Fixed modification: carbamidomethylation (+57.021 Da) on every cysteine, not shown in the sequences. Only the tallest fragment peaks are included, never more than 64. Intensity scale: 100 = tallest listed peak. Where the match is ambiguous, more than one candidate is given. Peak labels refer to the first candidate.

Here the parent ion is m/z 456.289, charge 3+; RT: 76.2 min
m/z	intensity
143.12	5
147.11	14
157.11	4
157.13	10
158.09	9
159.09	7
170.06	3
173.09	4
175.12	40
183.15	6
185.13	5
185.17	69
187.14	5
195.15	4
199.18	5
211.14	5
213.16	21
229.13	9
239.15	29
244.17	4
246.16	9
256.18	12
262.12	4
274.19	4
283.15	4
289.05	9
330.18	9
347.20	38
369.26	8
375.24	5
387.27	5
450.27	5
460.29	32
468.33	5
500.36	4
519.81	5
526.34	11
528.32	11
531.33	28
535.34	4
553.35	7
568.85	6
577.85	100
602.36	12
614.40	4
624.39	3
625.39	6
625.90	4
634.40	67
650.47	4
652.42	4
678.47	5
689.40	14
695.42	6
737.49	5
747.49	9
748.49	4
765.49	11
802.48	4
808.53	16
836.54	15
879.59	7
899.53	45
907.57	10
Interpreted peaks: y1 = 175.12; y2 = 246.16; y3 = 347.20; y4 = 460.29; y5 = 531.33; y6 = 602.36; y7 = 689.40; y8 = 802.48; y9 = 899.53; y9(2+) = 450.27; y10(2+) = 528.32; y11(2+) = 577.85; y12(2+) = 634.40; b2 = 213.16; b4 = 468.33; b6 = 678.47; b7 = 765.49; b8 = 836.54; b9 = 907.57; y1-H2O = 157.11; y1-NH3 = 158.09; y2-NH3 = 229.13; y3-NH3 = 330.18; y10-NH3(2+) = 519.81; y11-H2O(2+) = 568.85; y12-H2O(2+) = 625.39; b2-H2O = 195.15; b5-H2O(2+) = 274.19; b7-H2O = 747.49; a2 = 185.17; a6 = 650.47; internal AL-CO = 157.13; internal TA = 173.09; internal PL-CO = 183.15; internal AL = 185.13; internal PL = 211.14; internal VR = 256.18; internal LVR = 369.26
ID: VLVRPLSAALTAR
Estimated probability: 0.99
Alternatives: none close
Calculated monoisotopic mass: 1365.8456 Da; Explained intensity: 79%; Cleavages seen: 12 of 12; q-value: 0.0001; Observed mass: 1365.845 Da; Order not shown by the fragments: none

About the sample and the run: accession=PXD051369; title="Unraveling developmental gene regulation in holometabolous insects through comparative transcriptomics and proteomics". Sample species: Bombyx mori. Protein cleavage by trypsin. Fragmentation: HCD; instrument: Orbitrap Exploris 480.